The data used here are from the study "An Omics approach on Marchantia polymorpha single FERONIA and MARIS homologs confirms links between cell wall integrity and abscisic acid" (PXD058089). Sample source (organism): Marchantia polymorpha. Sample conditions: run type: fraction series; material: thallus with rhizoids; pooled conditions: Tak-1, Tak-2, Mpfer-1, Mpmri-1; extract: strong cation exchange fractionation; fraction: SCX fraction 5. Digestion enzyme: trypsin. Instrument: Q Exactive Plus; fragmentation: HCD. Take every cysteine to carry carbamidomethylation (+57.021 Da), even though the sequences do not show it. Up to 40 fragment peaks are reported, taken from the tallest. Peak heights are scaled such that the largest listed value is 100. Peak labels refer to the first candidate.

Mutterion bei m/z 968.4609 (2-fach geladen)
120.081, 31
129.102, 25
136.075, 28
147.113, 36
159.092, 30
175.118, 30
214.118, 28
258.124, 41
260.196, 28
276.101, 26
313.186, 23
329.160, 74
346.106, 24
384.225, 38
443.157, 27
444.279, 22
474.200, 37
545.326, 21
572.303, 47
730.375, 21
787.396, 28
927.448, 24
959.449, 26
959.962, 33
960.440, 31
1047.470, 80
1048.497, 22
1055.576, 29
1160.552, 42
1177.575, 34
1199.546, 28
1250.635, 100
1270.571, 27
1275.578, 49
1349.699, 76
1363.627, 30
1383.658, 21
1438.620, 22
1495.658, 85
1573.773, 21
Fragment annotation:
y1 +K: 147.113
y2 +L: 260.196
y5 +GID: 545.326
y10: 1177.575
y13 +PLW: 1573.773
y13 2+: 787.396
b2 +QM[Oxidation]: 276.101
y1-H2O: 129.102
y10-NH3: 1160.552
b3-NH3: 346.106
b4-NH3: 443.157
precursor-H2O 2+: 959.449
immonium W: 159.092
Leading candidate: QM[Oxidation]SPLWEM[Oxidation]VQEGIDLK (90%)
Mods: oxidation on M2 and oxidation on M8
Chemical formula: C84H134N20O28S2
Precursor error: -2.3 ppm
Share of listed intensity explained: 25%
Backbone bonds with an ion: 6 of 15
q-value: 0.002
Protein match: cysteine desulfurase (Mp_6g17430, A0AAF6BT14)
Location: 388-403
Neutral mass: 1934.907 Da
Order not shown by the fragments: Q1-M2, P4-W6, E7-E11, G12-D14